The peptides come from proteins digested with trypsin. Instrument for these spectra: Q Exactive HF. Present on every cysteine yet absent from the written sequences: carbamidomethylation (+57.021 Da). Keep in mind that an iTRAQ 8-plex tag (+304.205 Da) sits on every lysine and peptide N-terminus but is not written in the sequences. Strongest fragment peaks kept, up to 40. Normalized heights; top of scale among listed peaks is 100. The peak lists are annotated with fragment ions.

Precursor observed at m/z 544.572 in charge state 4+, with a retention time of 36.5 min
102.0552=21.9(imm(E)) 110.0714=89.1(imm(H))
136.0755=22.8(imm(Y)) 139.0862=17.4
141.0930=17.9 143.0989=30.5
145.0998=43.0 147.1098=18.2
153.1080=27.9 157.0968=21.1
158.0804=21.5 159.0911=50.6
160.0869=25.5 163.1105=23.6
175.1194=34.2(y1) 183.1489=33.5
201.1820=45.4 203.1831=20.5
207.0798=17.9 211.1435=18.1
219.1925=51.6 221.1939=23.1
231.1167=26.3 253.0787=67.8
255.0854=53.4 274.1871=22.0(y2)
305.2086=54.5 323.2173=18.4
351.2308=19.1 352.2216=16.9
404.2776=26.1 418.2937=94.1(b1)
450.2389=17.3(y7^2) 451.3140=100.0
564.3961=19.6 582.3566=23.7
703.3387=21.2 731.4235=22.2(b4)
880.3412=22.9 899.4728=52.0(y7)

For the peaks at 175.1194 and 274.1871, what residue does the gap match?
The residue mass of valine (V) is 99.0684, which matches the gap of 99.0677.

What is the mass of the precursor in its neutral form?
Multiplying (m/z − 1.00728) by 4 gives a neutral mass of 2174.259 Da.

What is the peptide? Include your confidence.
LPTDLKPVHYEVR (secure)

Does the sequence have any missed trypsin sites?
There are none.